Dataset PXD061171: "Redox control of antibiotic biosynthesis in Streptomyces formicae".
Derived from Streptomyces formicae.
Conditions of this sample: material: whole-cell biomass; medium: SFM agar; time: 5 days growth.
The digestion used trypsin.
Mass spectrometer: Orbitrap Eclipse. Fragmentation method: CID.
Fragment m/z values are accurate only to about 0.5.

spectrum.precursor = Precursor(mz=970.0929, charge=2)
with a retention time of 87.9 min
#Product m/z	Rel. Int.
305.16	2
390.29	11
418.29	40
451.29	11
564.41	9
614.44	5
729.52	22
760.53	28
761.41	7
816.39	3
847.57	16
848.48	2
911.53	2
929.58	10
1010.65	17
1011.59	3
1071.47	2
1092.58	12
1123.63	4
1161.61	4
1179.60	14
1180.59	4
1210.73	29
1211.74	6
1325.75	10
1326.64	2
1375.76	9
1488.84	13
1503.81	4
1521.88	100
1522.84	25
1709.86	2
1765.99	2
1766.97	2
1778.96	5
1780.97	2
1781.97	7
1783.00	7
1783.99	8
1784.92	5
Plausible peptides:
#1 [+304.2071]-IPVDSIYSPVLK[+304.2071] - 0.99
Mods: a TMTpro tag on the N-terminus and a TMTpro tag on K12
Molecular formula: C79[13C]14H153N15[15N]4O24
Theoretical neutral mass: 1938.1687 Da
Precursor mass error: +1.3 ppm
Matched intensity: 89%
Protein: DNA-directed RNA polymerase subunit alpha (rpoA, A0A291QDG2)
Location: 162-173
Observed mass: 1938.171 Da
Annotated peaks: y1 451.29; y2 564.41; y4 760.53; y5 847.57; y6 1010.65; y7 1123.63; y8 1210.73; y9 1325.75; y11 1521.88; b1 418.29; b3 614.44; b4 729.52; b5 816.39; b6 929.58; b7 1092.58; b8 1179.60; b10 1375.76; b11 1488.84; y11-H2O 1503.81; b6-H2O 911.53; b8-H2O 1161.61; a1 390.29; y5 13C 848.48; y6 13C 1011.59; b8 13C 1180.59; y8 13C 1211.74; y9 13C 1326.64; y11 13C 1522.84